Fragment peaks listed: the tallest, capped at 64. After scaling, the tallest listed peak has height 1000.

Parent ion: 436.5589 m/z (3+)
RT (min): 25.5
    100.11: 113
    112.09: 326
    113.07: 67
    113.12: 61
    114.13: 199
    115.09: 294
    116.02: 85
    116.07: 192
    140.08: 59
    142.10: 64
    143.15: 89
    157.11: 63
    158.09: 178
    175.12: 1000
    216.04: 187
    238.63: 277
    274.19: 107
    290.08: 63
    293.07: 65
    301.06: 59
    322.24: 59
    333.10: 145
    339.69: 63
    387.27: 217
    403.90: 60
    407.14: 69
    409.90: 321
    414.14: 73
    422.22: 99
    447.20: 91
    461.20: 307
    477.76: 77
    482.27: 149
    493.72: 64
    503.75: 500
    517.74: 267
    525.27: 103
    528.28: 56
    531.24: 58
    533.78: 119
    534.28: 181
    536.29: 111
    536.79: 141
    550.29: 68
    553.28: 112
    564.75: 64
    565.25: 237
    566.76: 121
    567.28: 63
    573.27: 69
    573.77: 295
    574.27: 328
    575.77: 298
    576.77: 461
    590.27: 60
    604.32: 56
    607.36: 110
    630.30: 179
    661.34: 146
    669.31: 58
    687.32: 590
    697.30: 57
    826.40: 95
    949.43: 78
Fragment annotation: 175.12 y1, 274.19 y2, 387.27 y3, 630.30 y4, 687.32 y5, 422.22 y6^2, 339.69 b3^2, 461.20 b4^2, 517.74 b5^2, 567.28 b6^2, 157.11 y1-18, 158.09 y1-17, 826.40 y6-17, 604.32 b2-17, 661.34 b3-17, 403.90 parent-98^3, 414.14 int(GY[+79.9663]L), 112.09 imm. R-17, 216.04 imm. Y(ph)
Potential peptides:
1. [+304.2071]-C[+57.0215]RGY[+79.9663]LVR - confident
Modified residues: a TMTpro tag on the N-terminus, carbamidomethylation on C1 and phosphorylation on Y4
Theoretical neutral mass: 1306.6542 Da
Explained intensity: 39%
Bond coverage: 6 of 6
Measured neutral mass: 1306.655 Da

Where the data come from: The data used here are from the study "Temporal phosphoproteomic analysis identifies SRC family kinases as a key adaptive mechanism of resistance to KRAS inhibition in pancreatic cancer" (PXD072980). Sample source (organism): Homo sapiens. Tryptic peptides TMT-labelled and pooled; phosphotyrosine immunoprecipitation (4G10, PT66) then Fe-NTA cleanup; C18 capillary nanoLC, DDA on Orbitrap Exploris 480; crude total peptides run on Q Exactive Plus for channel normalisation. The sample: strain: SU.86.86; material: pancreatic cancer cells. Enzyme used for proteolysis: trypsin. Spectra were recorded on Orbitrap Exploris 480 using HCD fragmentation.